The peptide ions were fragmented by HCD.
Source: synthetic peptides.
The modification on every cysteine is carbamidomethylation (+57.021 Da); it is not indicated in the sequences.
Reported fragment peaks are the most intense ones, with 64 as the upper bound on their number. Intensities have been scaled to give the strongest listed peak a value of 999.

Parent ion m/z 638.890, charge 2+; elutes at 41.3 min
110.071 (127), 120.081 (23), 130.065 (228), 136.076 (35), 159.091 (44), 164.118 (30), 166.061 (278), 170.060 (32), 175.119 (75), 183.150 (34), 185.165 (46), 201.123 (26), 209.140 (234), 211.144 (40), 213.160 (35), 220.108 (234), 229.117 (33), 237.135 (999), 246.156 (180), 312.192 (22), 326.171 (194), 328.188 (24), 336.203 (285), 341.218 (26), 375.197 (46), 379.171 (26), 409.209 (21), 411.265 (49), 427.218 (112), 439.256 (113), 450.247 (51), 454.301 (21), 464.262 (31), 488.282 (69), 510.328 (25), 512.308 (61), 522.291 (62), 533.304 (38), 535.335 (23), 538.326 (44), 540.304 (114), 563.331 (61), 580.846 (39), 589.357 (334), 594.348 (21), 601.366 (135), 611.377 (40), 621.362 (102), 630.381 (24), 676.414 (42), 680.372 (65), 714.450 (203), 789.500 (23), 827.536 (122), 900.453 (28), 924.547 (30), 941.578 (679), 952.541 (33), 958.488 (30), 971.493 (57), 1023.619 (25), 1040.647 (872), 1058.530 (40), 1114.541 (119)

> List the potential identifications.
#1 VHVNLLLIEAR - near certain, 99%

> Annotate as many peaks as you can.
110.07	immonium H
175.12	y1
209.14	a2
237.14	b2
246.16	y2
336.20	b3
341.22	int NLL
375.20	y3
450.25	b4
454.30	int NLLL
464.26	int HVNL
488.28	y4
512.31	y9-NH3^2
535.34	a5
563.33	b5
580.85	y10-NH3^2
589.36	y10^2
601.37	y5
630.38	prec-NH3^2
676.41	b6
714.45	y6
789.50	b7
827.54	y7
924.55	y8-NH3
941.58	y8
1023.62	y9-NH3
1040.65	y9